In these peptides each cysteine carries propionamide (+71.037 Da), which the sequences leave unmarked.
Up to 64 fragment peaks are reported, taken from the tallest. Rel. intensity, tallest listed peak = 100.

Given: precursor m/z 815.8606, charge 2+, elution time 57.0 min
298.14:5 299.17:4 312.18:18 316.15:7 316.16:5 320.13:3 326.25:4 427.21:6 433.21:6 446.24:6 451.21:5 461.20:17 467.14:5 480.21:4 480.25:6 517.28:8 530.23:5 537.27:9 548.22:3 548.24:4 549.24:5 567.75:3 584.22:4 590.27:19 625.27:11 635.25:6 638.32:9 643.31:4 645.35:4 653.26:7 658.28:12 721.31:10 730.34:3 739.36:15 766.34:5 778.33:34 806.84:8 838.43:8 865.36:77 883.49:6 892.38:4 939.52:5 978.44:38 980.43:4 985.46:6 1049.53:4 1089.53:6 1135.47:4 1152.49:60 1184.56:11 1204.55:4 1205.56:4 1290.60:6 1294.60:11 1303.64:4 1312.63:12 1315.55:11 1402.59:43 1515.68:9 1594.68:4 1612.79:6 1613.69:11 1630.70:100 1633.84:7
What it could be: {"DLSYCLSGMYDHR": 0.99}
PTMs: only the fixed ones
Molecular formula: C69H103N19O23S2
Monoisotopic mass: 1629.6916 Da
Mass error: +9.2 ppm
Bond coverage: 11 of 12
Protein: Heterogeneous nuclear ribonucleoprotein F (HNRNPF, P52597)
Taxon: Homo sapiens
Observed mass: 1629.707 Da
Residues the ladder does not order: H12-R13
Ions assigned:
ion	m/z
b3-H2O	298.14
y2	312.18
b3	316.15
y3	427.21
b4-H2O	461.20
y9-H2O 2+	567.75
y4	590.27
a5	625.27
b5-H2O	635.25
b5	653.26
y10 2+	658.28
y5	721.31
b6	766.34
y6	778.33
precursor-H2O 2+	806.84
y7	865.36
b8-H2O	892.38
y8	978.44
y9-NH3	1135.47
y9	1152.49
y10	1315.55
y11	1402.59
y12	1515.68
precursor	1630.70

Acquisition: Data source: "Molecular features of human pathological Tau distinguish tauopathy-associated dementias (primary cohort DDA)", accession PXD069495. Taxonomy: Homo sapiens. Experimental condition: material: cerebral cortex; clinical group: chronic traumatic encephalopathy; extract: sarkosyl-insoluble fraction. Protease for the digest: trypsin. Mass spectrometer: timsTOF Pro.